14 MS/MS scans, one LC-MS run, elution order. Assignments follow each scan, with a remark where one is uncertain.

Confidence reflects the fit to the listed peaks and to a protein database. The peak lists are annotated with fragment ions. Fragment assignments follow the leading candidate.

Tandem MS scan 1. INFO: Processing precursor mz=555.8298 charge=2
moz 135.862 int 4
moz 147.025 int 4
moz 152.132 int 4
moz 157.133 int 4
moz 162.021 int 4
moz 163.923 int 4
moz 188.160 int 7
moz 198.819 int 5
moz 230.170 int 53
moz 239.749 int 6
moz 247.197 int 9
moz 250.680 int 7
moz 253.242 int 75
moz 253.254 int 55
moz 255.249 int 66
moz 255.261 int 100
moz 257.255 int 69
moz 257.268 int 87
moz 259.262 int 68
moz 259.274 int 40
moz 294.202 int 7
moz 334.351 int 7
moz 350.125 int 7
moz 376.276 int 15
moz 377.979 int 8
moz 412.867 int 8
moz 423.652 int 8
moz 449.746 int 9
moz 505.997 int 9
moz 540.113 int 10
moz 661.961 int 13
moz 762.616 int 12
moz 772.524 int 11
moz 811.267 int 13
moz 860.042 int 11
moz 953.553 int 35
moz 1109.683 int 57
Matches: unknown

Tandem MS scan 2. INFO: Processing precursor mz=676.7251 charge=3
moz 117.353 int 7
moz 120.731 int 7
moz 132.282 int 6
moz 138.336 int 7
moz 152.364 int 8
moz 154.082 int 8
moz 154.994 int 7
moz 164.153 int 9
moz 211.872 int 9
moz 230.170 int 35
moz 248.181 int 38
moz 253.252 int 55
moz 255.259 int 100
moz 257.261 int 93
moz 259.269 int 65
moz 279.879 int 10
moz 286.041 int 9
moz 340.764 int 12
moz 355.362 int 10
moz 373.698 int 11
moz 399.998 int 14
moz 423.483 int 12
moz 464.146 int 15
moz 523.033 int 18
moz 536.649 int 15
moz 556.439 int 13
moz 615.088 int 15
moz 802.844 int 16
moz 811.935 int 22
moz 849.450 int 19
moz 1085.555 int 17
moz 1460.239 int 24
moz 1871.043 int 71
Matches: no confident match

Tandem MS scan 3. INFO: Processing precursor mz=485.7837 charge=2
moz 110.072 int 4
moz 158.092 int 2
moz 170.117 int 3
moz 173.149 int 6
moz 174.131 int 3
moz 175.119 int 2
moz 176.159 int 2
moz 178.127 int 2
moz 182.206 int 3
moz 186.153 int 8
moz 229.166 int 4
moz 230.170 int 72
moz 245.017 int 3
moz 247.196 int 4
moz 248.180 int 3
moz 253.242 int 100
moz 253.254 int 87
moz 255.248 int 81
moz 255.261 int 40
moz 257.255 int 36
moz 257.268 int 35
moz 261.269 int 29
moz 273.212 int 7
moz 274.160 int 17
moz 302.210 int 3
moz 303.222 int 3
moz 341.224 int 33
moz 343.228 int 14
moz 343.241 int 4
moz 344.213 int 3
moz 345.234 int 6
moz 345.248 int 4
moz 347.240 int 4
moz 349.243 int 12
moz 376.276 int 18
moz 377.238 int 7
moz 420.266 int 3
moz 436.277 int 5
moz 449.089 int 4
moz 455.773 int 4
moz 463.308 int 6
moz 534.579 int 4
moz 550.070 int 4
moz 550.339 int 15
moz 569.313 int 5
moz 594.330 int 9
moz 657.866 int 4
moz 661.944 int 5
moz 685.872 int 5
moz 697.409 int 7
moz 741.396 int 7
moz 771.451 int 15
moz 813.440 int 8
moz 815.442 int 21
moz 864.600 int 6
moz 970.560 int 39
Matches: no reliable match

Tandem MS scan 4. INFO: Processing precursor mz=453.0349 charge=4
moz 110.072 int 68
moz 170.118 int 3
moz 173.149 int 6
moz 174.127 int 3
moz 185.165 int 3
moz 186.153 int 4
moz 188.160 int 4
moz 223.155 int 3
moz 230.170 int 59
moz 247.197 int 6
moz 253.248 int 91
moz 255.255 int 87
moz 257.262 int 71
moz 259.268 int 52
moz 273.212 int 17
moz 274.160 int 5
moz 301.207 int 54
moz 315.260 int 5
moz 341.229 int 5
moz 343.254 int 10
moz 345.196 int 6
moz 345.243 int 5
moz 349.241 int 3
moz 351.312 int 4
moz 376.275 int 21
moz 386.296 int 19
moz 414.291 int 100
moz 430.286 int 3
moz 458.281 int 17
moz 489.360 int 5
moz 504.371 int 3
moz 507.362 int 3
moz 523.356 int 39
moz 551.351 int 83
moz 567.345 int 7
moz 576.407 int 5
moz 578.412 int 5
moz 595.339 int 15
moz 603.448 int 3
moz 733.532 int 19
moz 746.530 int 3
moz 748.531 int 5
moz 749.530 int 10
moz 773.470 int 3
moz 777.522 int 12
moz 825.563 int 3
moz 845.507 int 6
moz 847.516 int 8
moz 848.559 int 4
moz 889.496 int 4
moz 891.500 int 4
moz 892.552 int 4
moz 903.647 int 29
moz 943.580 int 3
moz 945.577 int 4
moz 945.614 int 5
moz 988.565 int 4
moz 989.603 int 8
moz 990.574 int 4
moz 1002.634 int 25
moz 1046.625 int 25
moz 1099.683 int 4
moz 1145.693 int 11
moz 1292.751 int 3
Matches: unassigned

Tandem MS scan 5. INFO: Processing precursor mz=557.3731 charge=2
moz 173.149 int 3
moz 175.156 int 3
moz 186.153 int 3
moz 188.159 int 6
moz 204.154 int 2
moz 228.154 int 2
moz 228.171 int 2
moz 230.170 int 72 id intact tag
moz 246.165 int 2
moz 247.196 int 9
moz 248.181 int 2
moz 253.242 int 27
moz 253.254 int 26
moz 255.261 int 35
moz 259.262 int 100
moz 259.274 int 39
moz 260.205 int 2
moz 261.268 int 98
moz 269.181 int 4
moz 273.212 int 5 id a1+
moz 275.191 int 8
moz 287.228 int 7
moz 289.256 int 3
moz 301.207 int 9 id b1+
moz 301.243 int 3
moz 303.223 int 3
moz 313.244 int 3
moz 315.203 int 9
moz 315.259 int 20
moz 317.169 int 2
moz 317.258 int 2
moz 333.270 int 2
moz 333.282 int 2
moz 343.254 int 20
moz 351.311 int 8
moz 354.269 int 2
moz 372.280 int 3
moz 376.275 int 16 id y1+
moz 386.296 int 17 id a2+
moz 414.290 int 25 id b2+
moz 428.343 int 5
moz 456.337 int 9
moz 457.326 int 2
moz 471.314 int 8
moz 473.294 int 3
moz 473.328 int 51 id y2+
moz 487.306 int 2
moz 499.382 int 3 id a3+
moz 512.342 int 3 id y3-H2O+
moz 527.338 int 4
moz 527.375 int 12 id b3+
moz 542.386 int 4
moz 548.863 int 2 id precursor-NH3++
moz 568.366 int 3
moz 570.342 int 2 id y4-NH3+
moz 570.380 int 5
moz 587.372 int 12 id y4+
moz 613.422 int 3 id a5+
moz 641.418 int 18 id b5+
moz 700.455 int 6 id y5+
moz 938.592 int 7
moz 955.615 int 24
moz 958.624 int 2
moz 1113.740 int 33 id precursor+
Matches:
1. (+229.16)-AILGGPK(+229.16) (0.60)

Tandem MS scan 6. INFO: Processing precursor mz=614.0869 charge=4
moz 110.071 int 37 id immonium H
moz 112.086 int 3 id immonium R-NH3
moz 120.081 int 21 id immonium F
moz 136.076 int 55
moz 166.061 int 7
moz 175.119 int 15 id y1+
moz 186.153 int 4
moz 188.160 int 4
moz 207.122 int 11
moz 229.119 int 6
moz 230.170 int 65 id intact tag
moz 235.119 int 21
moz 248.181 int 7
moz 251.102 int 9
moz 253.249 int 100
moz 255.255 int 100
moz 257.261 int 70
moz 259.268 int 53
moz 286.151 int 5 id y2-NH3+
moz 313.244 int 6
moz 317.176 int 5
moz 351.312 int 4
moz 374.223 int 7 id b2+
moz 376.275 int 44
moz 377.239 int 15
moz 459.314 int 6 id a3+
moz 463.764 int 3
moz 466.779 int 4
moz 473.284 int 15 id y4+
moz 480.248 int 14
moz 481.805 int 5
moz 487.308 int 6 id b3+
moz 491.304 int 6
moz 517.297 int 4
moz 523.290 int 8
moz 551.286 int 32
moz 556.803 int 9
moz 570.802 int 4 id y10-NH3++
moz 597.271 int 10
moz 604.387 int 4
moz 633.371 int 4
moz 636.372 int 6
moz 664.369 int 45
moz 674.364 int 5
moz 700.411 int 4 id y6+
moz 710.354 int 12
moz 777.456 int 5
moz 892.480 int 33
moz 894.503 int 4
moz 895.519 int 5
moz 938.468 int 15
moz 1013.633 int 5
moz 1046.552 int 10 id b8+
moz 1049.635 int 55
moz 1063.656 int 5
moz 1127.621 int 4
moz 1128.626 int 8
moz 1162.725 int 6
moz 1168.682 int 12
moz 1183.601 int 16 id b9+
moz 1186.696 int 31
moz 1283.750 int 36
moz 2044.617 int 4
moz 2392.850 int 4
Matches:
1. (+229.16)-GSLPSNFNHLSELQNLGLQR (0.60)

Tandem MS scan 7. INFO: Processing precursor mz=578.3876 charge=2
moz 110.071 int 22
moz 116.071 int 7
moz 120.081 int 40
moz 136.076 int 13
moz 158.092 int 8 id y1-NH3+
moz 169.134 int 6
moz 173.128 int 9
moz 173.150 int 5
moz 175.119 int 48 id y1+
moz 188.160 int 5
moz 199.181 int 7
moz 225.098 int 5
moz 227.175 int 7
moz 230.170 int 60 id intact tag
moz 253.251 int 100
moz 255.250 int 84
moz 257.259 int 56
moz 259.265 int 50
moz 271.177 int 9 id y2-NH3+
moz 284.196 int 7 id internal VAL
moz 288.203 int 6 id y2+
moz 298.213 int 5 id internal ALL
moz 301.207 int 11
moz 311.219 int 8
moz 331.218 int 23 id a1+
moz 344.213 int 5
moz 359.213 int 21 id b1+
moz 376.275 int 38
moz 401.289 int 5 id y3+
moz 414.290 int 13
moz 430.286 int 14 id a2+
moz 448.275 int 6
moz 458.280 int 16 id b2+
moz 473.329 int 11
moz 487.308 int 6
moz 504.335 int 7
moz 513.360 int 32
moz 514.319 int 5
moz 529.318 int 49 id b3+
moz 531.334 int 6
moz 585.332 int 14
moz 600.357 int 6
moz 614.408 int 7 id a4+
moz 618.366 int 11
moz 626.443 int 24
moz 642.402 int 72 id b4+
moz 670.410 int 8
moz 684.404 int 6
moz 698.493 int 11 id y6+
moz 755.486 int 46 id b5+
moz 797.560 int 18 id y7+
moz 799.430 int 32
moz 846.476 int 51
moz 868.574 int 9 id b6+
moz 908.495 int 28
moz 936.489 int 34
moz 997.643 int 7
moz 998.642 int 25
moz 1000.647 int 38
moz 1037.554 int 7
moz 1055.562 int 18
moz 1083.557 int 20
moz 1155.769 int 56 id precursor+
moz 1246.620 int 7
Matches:
1. (+229.16)-EVALLLIR (0.95)
Share of listed intensity explained: 35%
Bonds covered: 7 of 7
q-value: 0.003
Taxon: Pisum sativum

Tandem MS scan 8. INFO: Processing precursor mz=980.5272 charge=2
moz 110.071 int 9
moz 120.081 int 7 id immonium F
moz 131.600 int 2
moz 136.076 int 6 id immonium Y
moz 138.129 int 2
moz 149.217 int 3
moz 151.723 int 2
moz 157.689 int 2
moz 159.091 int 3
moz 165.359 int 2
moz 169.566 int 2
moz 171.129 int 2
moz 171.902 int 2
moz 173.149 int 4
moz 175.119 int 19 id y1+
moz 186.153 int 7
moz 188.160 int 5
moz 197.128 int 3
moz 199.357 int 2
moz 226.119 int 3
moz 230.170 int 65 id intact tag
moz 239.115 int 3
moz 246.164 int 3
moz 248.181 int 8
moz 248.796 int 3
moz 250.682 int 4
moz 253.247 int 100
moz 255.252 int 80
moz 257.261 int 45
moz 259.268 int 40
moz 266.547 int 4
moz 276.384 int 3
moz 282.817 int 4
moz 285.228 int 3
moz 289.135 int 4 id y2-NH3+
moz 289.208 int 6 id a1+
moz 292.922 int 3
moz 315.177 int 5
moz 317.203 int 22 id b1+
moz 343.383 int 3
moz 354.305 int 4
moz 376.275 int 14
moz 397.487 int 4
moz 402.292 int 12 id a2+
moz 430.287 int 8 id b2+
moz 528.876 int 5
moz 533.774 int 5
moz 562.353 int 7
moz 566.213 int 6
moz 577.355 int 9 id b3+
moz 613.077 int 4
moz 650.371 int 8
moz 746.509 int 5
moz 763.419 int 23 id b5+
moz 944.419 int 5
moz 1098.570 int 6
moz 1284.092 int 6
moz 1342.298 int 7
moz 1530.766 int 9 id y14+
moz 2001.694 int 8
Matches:
1. (+229.16)-SIFGEYGTITSAVVMR (0.55)

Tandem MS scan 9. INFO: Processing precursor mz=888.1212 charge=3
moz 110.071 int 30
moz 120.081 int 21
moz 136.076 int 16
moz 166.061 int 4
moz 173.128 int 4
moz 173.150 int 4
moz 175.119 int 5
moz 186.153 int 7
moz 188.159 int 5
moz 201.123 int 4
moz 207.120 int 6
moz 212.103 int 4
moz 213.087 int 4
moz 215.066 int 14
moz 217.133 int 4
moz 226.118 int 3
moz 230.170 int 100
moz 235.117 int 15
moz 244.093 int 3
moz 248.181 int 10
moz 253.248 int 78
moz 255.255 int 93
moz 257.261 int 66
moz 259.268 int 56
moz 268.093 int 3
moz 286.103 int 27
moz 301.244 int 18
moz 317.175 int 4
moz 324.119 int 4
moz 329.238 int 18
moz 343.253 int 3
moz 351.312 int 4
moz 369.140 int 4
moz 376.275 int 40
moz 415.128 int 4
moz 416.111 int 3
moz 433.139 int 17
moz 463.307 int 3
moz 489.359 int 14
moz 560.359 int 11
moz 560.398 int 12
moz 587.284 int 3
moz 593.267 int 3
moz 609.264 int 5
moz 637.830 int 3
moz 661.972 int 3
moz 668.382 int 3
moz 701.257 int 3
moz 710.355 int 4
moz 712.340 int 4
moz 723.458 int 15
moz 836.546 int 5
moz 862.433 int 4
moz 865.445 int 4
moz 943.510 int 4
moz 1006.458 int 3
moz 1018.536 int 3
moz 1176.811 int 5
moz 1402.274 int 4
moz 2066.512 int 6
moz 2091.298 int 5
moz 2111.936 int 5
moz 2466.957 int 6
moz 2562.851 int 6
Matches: unassigned

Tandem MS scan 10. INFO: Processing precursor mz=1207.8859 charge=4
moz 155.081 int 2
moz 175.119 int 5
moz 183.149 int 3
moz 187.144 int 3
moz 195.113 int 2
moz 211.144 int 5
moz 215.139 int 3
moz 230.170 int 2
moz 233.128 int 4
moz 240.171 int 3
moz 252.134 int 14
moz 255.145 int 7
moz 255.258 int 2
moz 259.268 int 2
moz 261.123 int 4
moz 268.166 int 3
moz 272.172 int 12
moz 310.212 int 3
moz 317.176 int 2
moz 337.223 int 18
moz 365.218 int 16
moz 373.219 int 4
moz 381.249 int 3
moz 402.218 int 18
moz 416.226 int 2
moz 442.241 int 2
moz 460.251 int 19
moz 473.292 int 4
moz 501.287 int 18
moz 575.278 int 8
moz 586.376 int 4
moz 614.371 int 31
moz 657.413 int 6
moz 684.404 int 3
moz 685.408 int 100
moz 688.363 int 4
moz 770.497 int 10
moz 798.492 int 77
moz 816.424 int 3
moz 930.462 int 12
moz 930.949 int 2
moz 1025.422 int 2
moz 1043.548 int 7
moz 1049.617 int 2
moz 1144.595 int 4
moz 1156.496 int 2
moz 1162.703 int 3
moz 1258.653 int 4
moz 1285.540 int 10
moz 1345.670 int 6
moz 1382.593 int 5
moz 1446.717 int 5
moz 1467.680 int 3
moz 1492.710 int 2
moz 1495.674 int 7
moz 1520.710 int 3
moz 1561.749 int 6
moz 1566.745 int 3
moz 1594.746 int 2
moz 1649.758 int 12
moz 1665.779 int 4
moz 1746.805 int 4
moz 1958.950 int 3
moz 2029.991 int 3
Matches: not identified

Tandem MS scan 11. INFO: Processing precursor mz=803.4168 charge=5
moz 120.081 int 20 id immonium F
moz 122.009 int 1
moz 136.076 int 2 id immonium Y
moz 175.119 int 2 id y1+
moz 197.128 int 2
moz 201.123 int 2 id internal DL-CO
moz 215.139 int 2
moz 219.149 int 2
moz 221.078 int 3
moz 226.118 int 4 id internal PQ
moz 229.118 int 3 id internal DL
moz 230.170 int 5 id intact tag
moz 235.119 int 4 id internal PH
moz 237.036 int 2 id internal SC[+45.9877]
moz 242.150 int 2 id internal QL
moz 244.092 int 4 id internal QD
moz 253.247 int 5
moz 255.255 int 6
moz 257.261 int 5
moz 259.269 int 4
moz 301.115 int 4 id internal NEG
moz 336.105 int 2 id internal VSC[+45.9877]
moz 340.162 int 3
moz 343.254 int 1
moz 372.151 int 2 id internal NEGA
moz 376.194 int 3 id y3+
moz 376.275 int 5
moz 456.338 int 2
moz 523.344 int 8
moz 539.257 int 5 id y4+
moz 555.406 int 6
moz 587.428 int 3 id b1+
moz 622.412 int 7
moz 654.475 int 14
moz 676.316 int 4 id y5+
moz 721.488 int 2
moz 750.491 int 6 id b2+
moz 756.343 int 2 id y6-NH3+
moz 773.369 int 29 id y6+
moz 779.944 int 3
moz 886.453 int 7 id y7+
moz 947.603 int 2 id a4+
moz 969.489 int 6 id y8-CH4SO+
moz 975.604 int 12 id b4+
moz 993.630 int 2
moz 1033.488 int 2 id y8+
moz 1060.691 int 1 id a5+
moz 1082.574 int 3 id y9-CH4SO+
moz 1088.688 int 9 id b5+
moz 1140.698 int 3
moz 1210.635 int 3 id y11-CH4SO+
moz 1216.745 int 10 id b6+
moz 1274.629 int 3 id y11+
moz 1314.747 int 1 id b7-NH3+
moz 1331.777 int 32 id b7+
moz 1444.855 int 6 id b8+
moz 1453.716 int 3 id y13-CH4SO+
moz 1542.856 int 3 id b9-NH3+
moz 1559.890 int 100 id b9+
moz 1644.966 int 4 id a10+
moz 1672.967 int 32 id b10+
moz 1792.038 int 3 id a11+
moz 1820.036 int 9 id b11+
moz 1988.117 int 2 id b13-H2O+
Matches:
1. [+229.1629]-K[+229.1629]YPQLQDLDLFVSC[+45.9877]VEINEGALM[+15.9949]LPHYNSR (0.90)

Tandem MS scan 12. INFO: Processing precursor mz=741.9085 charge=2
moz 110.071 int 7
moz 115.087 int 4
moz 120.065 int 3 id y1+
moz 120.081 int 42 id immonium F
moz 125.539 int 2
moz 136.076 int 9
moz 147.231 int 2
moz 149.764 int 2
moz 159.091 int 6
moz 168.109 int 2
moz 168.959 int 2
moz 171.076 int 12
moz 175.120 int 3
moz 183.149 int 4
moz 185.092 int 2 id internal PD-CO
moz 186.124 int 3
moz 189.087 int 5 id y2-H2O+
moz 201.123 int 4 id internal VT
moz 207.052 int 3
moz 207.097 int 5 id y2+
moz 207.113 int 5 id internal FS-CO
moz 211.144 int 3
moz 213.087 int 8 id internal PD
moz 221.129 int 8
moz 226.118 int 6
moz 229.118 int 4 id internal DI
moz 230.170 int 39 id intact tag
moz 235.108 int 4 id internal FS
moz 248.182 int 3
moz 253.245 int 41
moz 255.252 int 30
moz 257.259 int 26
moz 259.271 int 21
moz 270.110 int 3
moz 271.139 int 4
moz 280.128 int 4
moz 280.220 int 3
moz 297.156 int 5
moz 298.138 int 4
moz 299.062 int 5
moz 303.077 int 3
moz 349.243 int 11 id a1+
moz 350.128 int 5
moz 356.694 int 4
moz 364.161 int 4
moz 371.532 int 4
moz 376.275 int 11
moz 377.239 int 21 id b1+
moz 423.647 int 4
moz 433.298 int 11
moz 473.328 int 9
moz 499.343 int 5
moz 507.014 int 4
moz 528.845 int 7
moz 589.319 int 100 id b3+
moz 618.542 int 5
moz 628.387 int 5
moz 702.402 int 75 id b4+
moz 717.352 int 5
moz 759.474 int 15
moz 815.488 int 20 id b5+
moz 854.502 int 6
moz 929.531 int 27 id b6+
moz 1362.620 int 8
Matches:
1. (+229.16)-FPDILNVTFST (0.85)
Share of listed intensity explained: 52%
Bonds covered: 7 of 10
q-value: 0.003
Taxon: Pisum sativum

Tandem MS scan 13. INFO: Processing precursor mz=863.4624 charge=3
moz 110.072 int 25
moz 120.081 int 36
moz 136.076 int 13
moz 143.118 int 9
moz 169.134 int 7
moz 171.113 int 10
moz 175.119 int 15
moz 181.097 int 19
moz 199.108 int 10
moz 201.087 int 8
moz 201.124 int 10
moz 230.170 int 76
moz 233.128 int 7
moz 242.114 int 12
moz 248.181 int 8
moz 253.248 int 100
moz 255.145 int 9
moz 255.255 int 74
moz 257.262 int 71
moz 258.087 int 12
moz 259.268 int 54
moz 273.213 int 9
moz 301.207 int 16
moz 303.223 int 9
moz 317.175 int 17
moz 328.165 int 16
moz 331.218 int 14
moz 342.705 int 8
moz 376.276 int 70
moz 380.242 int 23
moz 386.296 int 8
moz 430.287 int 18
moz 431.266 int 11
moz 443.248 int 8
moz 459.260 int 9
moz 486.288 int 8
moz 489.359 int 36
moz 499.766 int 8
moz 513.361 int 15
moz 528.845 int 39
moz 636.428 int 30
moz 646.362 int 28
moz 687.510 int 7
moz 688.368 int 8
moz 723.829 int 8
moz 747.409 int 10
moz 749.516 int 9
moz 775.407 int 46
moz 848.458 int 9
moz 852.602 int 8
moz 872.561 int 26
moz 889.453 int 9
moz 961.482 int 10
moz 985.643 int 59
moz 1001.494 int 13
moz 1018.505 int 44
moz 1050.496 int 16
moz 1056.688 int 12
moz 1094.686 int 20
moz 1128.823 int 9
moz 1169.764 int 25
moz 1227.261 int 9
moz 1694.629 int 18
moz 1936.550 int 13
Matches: not identified

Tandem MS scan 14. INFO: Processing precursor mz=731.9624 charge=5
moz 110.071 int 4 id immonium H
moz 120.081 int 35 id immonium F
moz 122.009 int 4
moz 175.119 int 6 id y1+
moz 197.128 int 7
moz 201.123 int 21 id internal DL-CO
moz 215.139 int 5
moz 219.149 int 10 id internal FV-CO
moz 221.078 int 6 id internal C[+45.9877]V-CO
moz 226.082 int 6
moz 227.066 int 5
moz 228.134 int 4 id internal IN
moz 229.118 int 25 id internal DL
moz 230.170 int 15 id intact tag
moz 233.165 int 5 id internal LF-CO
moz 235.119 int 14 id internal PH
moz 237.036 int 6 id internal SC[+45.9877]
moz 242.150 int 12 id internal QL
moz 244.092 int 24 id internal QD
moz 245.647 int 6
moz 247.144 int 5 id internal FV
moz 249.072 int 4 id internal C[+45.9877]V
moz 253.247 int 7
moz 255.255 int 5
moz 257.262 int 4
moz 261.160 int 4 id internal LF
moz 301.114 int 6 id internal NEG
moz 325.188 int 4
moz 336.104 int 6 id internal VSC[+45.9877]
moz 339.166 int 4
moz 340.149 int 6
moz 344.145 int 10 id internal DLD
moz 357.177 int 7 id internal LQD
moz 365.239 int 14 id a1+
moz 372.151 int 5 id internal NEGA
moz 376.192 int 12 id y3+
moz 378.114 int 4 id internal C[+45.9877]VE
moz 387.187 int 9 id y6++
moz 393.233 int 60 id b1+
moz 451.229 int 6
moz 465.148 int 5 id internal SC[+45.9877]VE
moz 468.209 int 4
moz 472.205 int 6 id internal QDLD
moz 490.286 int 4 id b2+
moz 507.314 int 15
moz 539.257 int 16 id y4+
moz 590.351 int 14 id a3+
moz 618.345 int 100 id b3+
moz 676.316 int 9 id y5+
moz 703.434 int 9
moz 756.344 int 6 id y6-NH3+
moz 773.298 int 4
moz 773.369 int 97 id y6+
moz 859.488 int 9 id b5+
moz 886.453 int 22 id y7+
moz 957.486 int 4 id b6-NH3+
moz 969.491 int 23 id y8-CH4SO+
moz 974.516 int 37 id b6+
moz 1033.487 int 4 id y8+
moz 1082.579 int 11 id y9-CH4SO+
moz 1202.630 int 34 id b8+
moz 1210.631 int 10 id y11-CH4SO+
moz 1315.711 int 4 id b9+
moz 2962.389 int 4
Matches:
1. [+229.1629]-YPQLQDLDLFVSC[+45.9877]VEINEGALM[+15.9949]LPHYNSR (0.90)

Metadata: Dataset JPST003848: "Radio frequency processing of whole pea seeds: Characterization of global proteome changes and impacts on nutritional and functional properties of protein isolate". Material from Lathyrus oleraceus subsp. oleraceus was analysed. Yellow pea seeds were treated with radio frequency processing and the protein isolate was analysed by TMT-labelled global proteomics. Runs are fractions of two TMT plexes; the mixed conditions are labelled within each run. Recorded for this sample: material: seed protein isolate. Enzyme used for proteolysis: trypsin. Recorded on Q Exactive.